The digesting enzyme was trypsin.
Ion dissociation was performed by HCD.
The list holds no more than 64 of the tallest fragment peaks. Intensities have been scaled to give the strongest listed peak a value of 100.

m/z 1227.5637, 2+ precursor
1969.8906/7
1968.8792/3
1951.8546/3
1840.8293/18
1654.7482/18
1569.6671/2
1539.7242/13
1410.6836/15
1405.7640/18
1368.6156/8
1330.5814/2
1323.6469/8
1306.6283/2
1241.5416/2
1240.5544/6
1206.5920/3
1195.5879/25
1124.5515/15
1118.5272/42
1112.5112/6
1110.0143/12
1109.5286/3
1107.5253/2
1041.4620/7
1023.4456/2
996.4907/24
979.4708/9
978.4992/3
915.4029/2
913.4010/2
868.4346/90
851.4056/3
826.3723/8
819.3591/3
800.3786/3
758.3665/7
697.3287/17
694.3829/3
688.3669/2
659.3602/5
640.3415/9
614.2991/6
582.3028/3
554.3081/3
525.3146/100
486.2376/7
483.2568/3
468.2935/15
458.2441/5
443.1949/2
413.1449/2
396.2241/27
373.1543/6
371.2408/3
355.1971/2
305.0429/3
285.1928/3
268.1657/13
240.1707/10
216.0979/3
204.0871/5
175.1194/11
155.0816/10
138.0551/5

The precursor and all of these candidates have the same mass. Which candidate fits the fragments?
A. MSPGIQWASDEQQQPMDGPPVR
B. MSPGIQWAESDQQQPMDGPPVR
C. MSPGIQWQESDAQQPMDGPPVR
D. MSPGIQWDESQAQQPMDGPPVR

D, peptide MSPGIQWDESQAQQPMDGPPVR.

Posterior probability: 0.99
Identified fragments:
155.08: int PG
175.12: y1+
216.10: int SQ
268.17: int PGI
355.20: int SPGI
371.24: y3+
373.15: b4+
396.22: int PGIQ
458.24: a5+
468.29: y4+
486.24: b5+
525.31: y5+
582.30: int PGIQW
614.30: b6+
640.34: y6+
697.33: y13-NH3++
800.38: b7+
819.36: y15-NH3++
851.41: y8-NH3+
868.43: y8+
915.40: b8+
979.47: y9-NH3+
996.49: y9+
1107.53: y10-NH3+
1109.53: y20-H2O++
1110.01: y20-NH3++
1118.53: y20++
1124.55: y10+
1195.59: y11+
1306.63: y12-NH3+
1323.65: y12+
1330.58: b12+
1410.68: y13+
1539.72: y14+
1569.67: b14-NH3+
1654.75: y15+
1840.83: y16+
1951.85: y17-NH3+
1968.88: y17+